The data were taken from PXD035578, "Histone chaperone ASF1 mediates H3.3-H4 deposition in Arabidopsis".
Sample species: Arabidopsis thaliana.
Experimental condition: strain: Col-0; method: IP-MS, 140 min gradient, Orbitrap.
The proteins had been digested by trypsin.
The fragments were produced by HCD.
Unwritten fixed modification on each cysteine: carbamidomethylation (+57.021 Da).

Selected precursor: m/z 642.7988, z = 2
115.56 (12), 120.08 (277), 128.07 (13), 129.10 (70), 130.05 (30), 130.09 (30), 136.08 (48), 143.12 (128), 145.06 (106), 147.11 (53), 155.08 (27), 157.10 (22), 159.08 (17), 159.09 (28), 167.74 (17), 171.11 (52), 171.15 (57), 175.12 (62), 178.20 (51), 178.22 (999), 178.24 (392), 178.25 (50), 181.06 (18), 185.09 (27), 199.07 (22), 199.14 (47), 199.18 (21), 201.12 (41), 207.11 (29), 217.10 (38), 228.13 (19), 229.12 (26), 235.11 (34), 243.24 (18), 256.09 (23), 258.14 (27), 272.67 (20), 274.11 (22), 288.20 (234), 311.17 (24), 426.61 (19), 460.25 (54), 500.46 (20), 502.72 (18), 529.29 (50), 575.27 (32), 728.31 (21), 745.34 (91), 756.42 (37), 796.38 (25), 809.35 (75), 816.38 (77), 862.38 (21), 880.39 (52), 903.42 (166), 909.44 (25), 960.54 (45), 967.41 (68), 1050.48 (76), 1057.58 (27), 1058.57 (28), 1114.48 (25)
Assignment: GIFSASM(ox)DGDIR (confidence 99%)
PTMs: oxidation on M7
Formula: C53H85N15O20S
Theoretical neutral mass: 1283.5816 Da
Precursor error: +1.1 ppm
Share of listed intensity explained: 35%
Cleavages seen: 8 of 11
Order not shown by the fragments: G1-I2, S6-M7, G9-D10
Annotation: imm F 120.08; a2 143.12; b2 171.11; y1 175.12; y2 288.20; y4 460.25; y5 575.27; y7-CH4SO 745.34; y7 809.35; y8-CH4SO 816.38; y8-H2O 862.38; y8 880.39; y9-CH4SO 903.42; y9 967.41; y10-CH4SO 1050.48; y10 1114.48